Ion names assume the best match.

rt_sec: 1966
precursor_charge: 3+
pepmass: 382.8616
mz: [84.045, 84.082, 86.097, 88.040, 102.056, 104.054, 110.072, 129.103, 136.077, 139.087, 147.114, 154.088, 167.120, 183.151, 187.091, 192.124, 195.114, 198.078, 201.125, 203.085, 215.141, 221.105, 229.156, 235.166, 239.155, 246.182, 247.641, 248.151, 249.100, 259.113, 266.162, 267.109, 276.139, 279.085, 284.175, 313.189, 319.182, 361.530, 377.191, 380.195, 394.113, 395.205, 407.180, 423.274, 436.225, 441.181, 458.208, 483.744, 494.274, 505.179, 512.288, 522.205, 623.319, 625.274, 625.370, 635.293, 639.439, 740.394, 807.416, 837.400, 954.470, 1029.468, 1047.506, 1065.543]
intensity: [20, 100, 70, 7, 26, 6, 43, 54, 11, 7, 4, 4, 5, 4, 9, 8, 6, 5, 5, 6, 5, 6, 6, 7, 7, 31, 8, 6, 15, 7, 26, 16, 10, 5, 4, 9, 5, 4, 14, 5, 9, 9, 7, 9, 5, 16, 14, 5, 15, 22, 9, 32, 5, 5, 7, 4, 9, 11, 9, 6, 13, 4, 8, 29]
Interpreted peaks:
* 246.182 = y2
* 192.124 = y3++
* 512.288 = y4
* 625.370 = y5
* 313.189 = y5++
* 740.394 = y6
* 436.225 = y7++
* 276.139 = b2
* 407.180 = b3
* 522.205 = b4
* 635.293 = b5
* 229.156 = y2-NH3
* 494.274 = y4-H2O
* 247.641 = y4-H2O++
* 954.470 = y8-CH4SO
* 259.113 = b2-NH3
* 458.208 = b4-CH4SO
* 505.179 = b4-NH3
* 837.400 = b7-CH4SO
* 361.530 = precursor-CH4SO+++
* 380.195 = LEH internal
* 394.113 = M(ox)MD internal
* 395.205 = EHK internal
* 84.045 = imm E-H2O
* 84.082 = imm K-NH3
* 86.097 = imm L/I
* 88.040 = imm D
* 102.056 = imm E
* 104.054 = imm M
* 110.072 = imm H
Putative peptide: KM(ox)MDLEHKV
Estimated probability: 99%
PTMs: oxidation on M2; Formula: C48H83N13O15S2; Monoisotopic mass: 1145.5573 Da; Mass error: +4.9 ppm; Intensity explained: 61%; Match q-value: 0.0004; Taxon: Homo sapiens; Neutral mass: 1145.563 Da

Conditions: Species of origin: Homo sapiens. Recorded for this sample: extract: MHC class I immunoprecipitated peptides. The analysis was done without digesting the sample with a protease. Tandem mass spectra were obtained on orbitrap.